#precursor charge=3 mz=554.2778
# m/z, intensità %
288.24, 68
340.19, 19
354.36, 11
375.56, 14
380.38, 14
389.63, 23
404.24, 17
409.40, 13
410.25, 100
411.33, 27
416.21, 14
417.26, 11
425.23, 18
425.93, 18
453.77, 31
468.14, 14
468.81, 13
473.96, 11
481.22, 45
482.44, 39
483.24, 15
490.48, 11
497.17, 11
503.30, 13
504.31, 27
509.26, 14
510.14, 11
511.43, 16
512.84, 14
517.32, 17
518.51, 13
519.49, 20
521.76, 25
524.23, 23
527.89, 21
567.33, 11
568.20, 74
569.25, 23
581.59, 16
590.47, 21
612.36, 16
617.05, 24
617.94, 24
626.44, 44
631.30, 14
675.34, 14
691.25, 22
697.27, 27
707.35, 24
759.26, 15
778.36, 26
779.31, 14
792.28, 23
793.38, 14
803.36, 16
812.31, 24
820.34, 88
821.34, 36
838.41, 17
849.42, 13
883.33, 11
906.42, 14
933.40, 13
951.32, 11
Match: SQR(+10.01)DPLAADESAPQR(+10.01)
Confidence: very strong, 99%
Modifications: a heavy SILAC label on R3 and a heavy SILAC label on R15
Precursor mass error: +2.2 ppm
Bond coverage: 8 of 14
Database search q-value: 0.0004
Protein match: Protein LTV1 homolog (LTV1, Q96GA3)
Protein's organism: Homo sapiens
Stretches of unproven order: S1-D4, P5-L6, P13-R15
Identified fragments: y3 (410.25) | y4 (481.22) | y5 (568.20) | y6 (697.27) | y7 (812.31) | y8 (883.33) | b4 (497.17) | b6 (707.35) | b7 (778.36) | b7^2+ (389.63) | b8 (849.42) | b8^2+ (425.23) | b12^2+ (626.44) | y3 isotope (411.33) | y5 isotope (569.25) | b7 isotope (779.31)

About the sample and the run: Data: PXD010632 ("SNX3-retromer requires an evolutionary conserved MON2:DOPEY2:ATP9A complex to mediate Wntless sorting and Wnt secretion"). Species sampled: Homo sapiens. The sample: strain: RPE-1; material: cell lysate; extract: GFP nanotrap immunoprecipitation; silac channels: GFP (light), GFP-SNX3 (medium), GFP-SNX12 (heavy). Digested with trypsin. Fragmentation by CID; spectra measured on LTQ Orbitrap Velos. Fragment m/z values are accurate only to about 0.5.